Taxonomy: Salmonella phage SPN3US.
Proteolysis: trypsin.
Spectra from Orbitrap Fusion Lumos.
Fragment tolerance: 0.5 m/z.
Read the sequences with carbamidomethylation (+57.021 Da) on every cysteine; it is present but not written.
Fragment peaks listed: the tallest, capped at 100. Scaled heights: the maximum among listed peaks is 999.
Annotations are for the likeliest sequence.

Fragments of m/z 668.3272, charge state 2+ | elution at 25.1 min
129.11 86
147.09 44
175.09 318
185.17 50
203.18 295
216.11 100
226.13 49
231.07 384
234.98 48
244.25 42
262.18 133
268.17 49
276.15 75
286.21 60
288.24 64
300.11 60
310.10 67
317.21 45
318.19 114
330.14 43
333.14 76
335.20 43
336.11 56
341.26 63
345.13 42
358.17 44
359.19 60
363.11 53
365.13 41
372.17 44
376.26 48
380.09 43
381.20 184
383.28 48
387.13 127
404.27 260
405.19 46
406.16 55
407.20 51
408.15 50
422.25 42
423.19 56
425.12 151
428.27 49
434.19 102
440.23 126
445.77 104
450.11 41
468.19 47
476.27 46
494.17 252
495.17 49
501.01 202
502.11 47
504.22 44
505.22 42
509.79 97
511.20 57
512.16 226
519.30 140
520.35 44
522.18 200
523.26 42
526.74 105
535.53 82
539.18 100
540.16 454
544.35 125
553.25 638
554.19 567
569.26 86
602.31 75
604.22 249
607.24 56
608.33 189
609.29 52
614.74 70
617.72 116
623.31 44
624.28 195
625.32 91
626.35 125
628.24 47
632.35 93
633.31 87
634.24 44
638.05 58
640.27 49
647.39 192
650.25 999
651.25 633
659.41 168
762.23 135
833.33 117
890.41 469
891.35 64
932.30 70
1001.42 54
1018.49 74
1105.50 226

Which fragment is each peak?
175.09: y1 +R
276.15: y2 +T
404.27: y3 +K
519.30: y4 +D
647.39: y5 +K
833.33: y7 +AD
890.41: y8 +G
445.77: y8²⁺
1018.49: y9 +Q
509.79: y9²⁺
1105.50: y10 +S
553.25: y10²⁺
617.72: y11²⁺ +E
231.07: b2 +TE
318.19: b3 +S
932.30: b9
387.13: y3-NH3
300.11: b3-H2O
203.18: a2
659.41: precursor-H2O²⁺
405.19: y3 iso1
520.35: y4 iso1
891.35: y8 iso1

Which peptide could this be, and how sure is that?
TESQGADKDKTR
Confidence: 0.99

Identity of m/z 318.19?
Peak at m/z 318.19, assigned b3: the first 3 residues (TES), charge 1+.

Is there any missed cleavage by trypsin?
Cleavage did not occur after K8 and K10; the total is 2.